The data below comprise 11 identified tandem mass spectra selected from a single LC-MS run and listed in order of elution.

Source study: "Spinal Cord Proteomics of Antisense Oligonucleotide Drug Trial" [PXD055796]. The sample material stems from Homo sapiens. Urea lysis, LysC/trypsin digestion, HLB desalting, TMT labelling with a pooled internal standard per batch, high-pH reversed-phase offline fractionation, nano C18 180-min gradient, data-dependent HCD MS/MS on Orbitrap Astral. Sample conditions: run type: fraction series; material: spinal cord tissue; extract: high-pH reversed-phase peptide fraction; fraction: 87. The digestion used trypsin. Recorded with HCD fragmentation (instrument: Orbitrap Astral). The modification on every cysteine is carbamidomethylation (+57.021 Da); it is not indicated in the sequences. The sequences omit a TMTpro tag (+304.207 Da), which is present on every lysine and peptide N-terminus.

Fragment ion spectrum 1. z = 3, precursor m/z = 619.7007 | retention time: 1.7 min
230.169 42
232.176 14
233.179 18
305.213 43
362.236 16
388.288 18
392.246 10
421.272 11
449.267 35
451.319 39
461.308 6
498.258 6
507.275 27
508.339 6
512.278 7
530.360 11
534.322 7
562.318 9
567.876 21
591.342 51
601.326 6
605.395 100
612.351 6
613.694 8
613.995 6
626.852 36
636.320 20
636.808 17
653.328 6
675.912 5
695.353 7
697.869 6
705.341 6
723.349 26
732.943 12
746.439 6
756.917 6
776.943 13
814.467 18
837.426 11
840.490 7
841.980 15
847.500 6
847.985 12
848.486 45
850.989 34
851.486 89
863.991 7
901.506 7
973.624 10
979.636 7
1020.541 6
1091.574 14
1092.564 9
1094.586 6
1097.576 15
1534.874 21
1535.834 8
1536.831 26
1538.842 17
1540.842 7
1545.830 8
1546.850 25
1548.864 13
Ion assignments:
451.319: y1 +K
508.339: y2 +G
605.395: y3 +P
567.876: y5^2 +PK
675.912: y7^2 +ES
392.246: b1 +S
507.275: b2 +D
636.320: b3 +E
723.349: b4 +S
626.852: b6^2 +PK
705.341: b4-H2O
695.353: a4
613.694: p-H2O^3
746.439: int(ESPK)
305.213: whole tag
Interpretation: SDESPKPGK
Confidence: confident

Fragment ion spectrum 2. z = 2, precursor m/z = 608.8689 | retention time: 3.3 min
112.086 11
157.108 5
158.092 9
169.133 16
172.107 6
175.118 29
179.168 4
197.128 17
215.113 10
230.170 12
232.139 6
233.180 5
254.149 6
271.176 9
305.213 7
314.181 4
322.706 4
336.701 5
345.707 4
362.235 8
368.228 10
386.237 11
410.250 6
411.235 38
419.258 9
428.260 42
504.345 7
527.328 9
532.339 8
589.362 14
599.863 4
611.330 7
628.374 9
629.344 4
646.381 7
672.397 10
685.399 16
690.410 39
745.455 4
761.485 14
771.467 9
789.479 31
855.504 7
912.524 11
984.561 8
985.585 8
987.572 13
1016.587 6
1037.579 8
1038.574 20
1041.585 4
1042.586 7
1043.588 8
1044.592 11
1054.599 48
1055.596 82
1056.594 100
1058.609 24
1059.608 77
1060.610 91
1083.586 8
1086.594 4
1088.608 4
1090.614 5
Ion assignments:
175.118: y1 +R
628.374: y6
419.258: b1 +N
589.362: b3 +AV
646.381: b4 +G
745.455: b5 +V
157.108: y1-H2O
158.092: y1-NH3
368.228: y3-NH3
599.863: p-H2O^2
112.086: imm R-NH3
305.213: whole tag
Interpretation: NAVGVSLPR
Confidence: probable

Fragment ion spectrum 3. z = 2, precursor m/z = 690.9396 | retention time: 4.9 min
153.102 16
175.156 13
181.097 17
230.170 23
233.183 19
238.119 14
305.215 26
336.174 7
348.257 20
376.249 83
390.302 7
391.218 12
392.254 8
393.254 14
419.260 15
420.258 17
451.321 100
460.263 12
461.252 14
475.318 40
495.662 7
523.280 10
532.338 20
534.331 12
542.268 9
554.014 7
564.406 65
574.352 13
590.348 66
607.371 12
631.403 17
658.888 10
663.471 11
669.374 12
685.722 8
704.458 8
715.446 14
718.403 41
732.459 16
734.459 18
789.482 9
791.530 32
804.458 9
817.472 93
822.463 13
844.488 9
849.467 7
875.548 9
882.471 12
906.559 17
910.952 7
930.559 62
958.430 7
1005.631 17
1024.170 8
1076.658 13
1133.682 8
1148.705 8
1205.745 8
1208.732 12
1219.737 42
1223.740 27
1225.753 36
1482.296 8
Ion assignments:
451.321: y1 +K
564.406: y2 +I
663.471: y3 +V
791.530: y4 +Q
906.559: y5 +D
1005.631: y6 +V
376.249: b1 +A
475.318: b2 +V
590.348: b3 +D
718.403: b4 +Q
817.472: b5 +V
930.559: b6 +I
348.257: a1
789.482: a5
305.215: whole tag
Interpretation: AVDQVIK
Confidence: confident

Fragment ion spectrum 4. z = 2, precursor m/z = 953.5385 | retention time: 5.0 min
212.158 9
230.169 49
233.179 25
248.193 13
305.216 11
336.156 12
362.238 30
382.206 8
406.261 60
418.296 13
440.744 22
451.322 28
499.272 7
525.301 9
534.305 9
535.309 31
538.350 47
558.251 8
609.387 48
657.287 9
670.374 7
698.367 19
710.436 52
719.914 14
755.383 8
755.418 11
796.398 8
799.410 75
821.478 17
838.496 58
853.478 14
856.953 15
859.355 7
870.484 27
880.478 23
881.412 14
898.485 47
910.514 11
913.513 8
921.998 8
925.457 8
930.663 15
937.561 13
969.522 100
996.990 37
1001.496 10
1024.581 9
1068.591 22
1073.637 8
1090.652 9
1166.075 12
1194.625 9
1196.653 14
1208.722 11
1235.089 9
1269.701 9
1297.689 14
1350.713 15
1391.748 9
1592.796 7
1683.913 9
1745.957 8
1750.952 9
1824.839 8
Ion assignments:
451.322: y1 +K
538.350: y2 +S
609.387: y3 +A
710.436: y4 +T
838.496: y5 +Q
937.561: y6 +V
1208.722: y9 +TVA
406.261: b1 +T
535.309: b2 +E
698.367: b3 +Y
799.410: b4 +T
898.485: b5 +V
969.522: b6 +A
1068.591: b7 +V
1196.653: b8 +Q
1297.689: b9 +T
821.478: y5-NH3
1090.652: y8-NH3
880.478: b5-H2O
1350.713: b10-H2O
670.374: a3
870.484: a5
1269.701: a9
305.216: whole tag
Interpretation: TEYTVAVQTASK
Confidence: confident

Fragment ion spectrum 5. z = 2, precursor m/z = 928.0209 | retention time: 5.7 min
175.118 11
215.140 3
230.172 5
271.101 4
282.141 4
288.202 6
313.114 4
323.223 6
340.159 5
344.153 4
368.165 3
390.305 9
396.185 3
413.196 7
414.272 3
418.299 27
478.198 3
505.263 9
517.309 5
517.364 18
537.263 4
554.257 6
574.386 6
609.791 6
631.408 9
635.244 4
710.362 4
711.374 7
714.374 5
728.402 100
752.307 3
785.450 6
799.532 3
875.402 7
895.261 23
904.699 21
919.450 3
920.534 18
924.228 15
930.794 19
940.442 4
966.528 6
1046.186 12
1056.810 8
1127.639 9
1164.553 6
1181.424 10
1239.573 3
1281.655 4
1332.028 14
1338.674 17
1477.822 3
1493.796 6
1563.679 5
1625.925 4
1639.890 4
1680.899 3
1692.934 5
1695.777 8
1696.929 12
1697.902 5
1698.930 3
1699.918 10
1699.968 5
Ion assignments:
175.118: y1 +R
288.202: y2 +I
517.309: y4 +QT
728.402: y6 +PN
1281.655: y13
1338.674: y14 +G
418.299: b1 +L
517.364: b2 +V
574.386: b3 +G
631.408: b4 +G
1127.639: b10
1680.899: b15
711.374: y6-NH3
940.442: y9-NH3
710.362: y15-H2O^2
390.305: a1
215.140: int(TI)
340.159: int(PNQ)
344.153: int(NQT)
Interpretation: LVGGPVAGGDPNQTIR
Confidence: confident

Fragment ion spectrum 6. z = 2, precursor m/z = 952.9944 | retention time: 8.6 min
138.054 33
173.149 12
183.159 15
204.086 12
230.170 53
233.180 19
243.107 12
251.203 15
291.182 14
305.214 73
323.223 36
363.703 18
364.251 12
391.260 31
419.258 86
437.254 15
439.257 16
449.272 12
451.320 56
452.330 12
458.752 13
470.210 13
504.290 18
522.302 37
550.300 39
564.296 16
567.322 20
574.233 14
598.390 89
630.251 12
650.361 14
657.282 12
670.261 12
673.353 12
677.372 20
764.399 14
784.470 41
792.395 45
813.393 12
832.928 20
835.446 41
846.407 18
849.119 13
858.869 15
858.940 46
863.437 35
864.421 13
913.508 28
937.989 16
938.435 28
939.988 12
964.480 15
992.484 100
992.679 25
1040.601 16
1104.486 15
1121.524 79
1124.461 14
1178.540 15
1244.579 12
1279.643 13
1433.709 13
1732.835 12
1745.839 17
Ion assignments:
451.320: y1 +K
598.390: y2 +F
784.470: y3 +W
913.508: y4 +E
419.258: b1 +N
550.300: b2 +M
792.395: b4 +QN
863.437: b5 +A
992.484: b6 +E
1121.524: b7 +E
846.407: b5-NH3
1104.486: b7-NH3
391.260: a1
522.302: a2
650.361: a3
835.446: a5
964.480: a6
243.107: int(QN)
305.214: whole tag
Interpretation: NMQNAEEWFK
Confidence: confident

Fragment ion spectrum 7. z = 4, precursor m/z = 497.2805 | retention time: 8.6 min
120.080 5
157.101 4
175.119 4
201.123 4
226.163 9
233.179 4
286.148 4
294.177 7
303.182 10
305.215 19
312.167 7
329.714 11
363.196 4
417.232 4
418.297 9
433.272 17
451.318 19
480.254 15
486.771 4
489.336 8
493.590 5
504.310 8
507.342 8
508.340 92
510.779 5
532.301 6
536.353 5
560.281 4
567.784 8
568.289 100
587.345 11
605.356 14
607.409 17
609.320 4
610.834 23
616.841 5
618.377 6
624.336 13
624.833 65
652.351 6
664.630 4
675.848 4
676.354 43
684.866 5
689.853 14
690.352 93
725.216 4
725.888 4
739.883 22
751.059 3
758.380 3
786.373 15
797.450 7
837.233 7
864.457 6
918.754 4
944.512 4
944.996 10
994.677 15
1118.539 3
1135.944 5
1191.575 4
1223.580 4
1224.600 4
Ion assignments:
451.318: y1 +K
226.163: y1^2
508.340: y2 +G
607.409: y3 +V
684.866: y9^2
418.297: b1 +L
489.336: b2 +A
618.377: b3 +E
510.779: b6^2 +MDR
568.289: b7^2 +D
624.833: b8^2 +L
690.352: b9^2 +M
739.883: b10^2 +V
610.834: y8-NH3^2
676.354: y9-NH3^2
1118.539: b7-NH3
305.215: whole tag
Interpretation: LAEMDRDLMVGK
Confidence: confident

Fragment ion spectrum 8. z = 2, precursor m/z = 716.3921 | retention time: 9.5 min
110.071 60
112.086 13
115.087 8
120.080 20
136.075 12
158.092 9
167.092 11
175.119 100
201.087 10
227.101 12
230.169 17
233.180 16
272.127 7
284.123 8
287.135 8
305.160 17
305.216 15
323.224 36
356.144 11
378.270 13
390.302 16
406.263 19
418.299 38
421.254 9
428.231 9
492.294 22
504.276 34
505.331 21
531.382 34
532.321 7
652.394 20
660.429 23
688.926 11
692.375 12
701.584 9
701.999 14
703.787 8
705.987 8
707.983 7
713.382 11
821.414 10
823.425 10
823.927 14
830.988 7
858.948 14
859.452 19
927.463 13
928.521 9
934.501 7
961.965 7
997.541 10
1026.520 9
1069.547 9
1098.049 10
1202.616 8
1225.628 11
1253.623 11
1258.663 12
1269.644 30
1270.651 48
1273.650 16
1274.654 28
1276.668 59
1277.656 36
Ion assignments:
175.119: y1 +R
504.276: y4 +SLE
927.463: y7 +FFE
1026.520: y8 +V
406.263: b1 +T
505.331: b2 +V
652.394: b3 +F
928.521: b5 +FE
158.092: y1-NH3
287.135: y2-NH3
997.541: b6-H2O
378.270: a1
112.086: imm R-NH3
120.080: imm F
305.216: whole tag
Interpretation: TVFFESLER
Confidence: confident

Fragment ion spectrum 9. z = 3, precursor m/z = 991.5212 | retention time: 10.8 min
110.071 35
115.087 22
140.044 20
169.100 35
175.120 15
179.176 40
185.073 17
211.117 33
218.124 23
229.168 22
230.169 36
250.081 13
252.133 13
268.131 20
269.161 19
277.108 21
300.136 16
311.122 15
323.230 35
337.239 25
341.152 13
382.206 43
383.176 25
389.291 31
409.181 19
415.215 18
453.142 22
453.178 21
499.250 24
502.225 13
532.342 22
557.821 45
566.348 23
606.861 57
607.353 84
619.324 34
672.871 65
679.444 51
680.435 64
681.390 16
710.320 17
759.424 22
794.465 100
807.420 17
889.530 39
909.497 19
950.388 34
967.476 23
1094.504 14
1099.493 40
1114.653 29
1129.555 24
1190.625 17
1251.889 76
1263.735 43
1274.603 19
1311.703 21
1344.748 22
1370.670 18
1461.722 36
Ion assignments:
566.348: y2 +DK
679.444: y3 +L
794.465: y4 +D
1114.653: b4
557.821: b4^2
607.353: b5^2 +V
1344.748: b6 +M
672.871: b6^2
889.530: y5-H2O
300.136: int(MPA)
453.142: int(YCE)
Interpretation: FKDDVMPATYCEIDLDK
Confidence: probable

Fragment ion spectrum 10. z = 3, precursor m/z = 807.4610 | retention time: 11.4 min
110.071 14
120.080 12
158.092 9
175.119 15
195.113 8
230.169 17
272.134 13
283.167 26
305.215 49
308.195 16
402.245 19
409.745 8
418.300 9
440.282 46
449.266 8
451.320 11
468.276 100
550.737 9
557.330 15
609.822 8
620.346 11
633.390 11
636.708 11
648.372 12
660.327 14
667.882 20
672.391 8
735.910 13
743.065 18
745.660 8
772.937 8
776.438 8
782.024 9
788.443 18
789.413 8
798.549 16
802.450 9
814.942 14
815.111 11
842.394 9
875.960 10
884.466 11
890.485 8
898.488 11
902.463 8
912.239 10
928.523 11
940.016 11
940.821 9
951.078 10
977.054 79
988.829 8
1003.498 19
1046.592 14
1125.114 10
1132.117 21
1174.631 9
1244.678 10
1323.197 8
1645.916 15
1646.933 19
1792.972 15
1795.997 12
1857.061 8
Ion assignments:
175.119: y1 +R
402.245: y3 +IN
660.327: y5 +EE
902.463: y7 +LE
667.882: y8^2 +K
1645.916: y11 +PVD
928.523: y13^2 +PL
977.054: y14^2 +P
468.276: b1 +Y
158.092: y1-NH3
272.134: y2-NH3
814.942: y11-NH3^2
440.282: a1
308.195: int(PPL)
305.215: whole tag
1646.933: y11+i
Interpretation: YPPLPVDKLEEEINR
Confidence: confident

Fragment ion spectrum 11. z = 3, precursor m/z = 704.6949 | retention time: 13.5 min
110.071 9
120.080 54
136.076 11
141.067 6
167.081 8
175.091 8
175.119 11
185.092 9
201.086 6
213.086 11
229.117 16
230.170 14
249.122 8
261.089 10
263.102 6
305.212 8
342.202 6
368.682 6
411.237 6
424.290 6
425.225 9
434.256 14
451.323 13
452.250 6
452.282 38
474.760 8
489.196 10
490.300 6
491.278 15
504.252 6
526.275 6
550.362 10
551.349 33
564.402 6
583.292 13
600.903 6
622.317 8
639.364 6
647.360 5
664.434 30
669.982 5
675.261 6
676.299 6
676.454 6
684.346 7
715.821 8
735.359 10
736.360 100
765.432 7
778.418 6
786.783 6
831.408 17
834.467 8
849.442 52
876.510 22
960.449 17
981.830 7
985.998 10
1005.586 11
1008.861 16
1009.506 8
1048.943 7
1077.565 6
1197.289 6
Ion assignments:
175.119: y1 +R
526.275: y4 +HVD
583.292: y5 +G
684.346: y6 +T
831.408: y7 +F
960.449: y8 +E
676.299: y11^2 +DFE
452.282: b1 +F
551.349: b2 +V
664.434: b3 +I
876.510: b5 +PD
715.821: y12-H2O^2
424.290: a1
489.196: int(PDFE)
110.071: imm H
120.080: imm F
305.212: whole tag
Interpretation: FVIPDFEEFTGHVDR
Confidence: confident